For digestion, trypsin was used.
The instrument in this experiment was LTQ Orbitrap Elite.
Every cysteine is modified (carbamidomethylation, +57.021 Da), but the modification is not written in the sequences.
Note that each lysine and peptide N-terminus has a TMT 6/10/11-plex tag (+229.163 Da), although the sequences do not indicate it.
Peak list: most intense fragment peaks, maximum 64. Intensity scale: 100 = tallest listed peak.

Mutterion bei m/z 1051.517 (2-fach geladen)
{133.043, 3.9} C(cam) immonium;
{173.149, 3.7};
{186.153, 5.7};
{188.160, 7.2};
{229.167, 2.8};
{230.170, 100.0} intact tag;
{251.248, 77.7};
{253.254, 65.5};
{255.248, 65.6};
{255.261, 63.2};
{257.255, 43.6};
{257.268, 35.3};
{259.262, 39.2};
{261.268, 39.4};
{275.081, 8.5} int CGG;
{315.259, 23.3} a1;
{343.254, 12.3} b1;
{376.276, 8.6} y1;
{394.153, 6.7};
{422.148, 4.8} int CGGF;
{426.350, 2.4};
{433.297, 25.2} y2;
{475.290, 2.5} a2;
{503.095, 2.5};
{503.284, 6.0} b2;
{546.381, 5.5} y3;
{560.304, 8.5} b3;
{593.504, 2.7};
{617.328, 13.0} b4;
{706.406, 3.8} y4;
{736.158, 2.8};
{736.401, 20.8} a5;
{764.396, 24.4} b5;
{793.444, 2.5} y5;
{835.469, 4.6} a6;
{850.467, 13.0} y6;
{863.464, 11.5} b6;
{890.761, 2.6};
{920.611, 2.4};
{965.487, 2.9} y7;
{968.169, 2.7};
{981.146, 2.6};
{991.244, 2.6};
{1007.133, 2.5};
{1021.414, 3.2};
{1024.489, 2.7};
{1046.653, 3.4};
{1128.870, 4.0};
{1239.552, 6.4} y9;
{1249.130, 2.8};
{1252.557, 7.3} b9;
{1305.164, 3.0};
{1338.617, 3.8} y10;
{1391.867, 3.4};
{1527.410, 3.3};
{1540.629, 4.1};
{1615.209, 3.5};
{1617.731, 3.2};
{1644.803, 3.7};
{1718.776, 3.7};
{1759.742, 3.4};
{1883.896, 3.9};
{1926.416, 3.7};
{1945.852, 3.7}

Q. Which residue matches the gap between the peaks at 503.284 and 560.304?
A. The step is 57.020; glycine (G) has residue mass 57.021 and matches it.

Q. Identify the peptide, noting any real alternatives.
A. ICGGFVCNDGSCIGK
Confidence in the match: near certain, 99%

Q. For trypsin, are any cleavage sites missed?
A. The peptide contains none.

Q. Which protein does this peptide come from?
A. Vitellogenin receptor (MGAL_10B056992, A0A8B6FRG8), residues 403 to 417.